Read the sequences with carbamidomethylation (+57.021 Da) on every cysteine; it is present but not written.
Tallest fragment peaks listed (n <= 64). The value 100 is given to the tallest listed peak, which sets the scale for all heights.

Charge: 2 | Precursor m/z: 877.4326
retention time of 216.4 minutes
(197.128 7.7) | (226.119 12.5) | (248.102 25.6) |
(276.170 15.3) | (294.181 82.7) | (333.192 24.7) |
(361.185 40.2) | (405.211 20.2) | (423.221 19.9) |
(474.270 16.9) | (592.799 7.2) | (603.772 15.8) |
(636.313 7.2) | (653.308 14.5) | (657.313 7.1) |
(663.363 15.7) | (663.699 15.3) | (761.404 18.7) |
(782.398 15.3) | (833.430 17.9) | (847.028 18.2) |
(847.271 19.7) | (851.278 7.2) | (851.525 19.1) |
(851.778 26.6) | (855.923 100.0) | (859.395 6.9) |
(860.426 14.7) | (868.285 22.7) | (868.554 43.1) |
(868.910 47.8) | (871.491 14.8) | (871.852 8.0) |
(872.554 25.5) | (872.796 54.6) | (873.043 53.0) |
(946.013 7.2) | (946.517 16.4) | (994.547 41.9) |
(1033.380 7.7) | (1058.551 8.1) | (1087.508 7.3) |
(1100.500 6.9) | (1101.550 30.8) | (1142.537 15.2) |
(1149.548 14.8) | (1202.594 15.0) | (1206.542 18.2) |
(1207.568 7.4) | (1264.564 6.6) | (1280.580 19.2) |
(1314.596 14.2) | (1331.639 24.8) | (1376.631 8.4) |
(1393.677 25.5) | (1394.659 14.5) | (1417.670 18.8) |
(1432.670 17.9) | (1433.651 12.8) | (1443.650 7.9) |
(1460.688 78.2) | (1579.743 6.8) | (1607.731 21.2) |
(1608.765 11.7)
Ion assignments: y2+ +FK at 294.18, y3+ +E at 423.22, y5+ +TE at 653.31, y9+ at 1149.55, y10+ +M at 1280.58, y11+ +I at 1393.68, y13++ +GI at 782.40, b2+ +[Carbamyl]-FG at 248.10, b3+ +I at 361.19, b4+ +I at 474.27, b6+ +MR at 761.40, b9+ +DPQ at 1101.55, b10+ +T at 1202.59, b11+ +E at 1331.64, b12+ +E at 1460.69, b13+ +F at 1607.73, y2-H2O+ at 276.17, y3-H2O+ at 405.21, y7-H2O+ at 860.43, y11-NH3+ at 1376.63, b10-H2O++ at 592.80, b11-NH3+ at 1314.60, b11-H2O++ at 657.31, b12-NH3+ at 1443.65, a3+ at 333.19, a13+ at 1579.74, p-NH3++ at 868.91, PQ internal at 226.12
Peptide: [Carbamyl]-FGIIMRDPQTEEFK [99%]
Formula: C78H120N20O24S | Monoisotopic mass: 1752.8505 Da | Precursor error: +0.1 ppm | Explained intensity: 48% | Protein: 17S U2 SnRNP complex component HTATSF1 (HTATSF1, O43719) | Location: 156-169

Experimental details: This one is from Homo sapiens. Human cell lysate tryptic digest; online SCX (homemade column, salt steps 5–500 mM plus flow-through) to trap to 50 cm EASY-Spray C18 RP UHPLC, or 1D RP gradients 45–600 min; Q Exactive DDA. The sample: material: cell lysate tryptic digest; method: 1D RP UHPLC-MS/MS, 360 min gradient. The digestion used trypsin. Fragment ions were generated by HCD.